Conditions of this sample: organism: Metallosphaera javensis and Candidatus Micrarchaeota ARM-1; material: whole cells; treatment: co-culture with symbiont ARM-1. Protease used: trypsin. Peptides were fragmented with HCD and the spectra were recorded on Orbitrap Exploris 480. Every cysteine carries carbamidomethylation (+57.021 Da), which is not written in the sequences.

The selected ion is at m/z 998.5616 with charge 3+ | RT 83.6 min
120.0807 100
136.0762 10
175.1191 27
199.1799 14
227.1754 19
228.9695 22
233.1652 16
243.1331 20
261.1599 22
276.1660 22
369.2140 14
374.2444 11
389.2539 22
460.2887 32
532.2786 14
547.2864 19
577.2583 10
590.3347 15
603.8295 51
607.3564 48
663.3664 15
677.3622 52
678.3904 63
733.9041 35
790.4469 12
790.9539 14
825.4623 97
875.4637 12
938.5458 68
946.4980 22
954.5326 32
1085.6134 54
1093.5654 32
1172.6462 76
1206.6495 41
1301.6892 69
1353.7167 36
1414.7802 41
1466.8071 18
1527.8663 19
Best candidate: FTEAQKGLAFLFILLESFLFAFALTR
Confidence in the match: 90%
Modified residues: none | Backbone bonds with an ion: 19 of 25 | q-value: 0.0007 | Measured neutral mass: 2992.663 Da | Order not shown by the fragments: F1-Q5, K6-L8
Identified fragments:
120.0807  imm. F
825.4623  y7+
1172.6462  y10+
1301.6892  y11+
938.5458  y8+
678.3904  y6+
1085.6134  y9+
677.3622  b12++
603.8295  b11++
607.3564  y5+
1414.7802  y12+
1206.6495  b11+
1353.7167  b12+
733.9041  b13++
460.2887  y4+
1093.5654  b10+
175.1191  y1+
261.1599  FL internal
946.4980  b9+
276.1660  y2+
389.2539  y3+
243.1331  LE internal
547.2864  b10++
227.1754  IL internal
1527.8663  y13+
1466.8071  b13+
233.1652  FL-CO internal
590.3347  y5-NH3+
790.9539  b14++ isotope
199.1799  IL-CO internal
790.4469  b14++
875.4637  b8+
374.2444  LFI internal
577.2583  b5+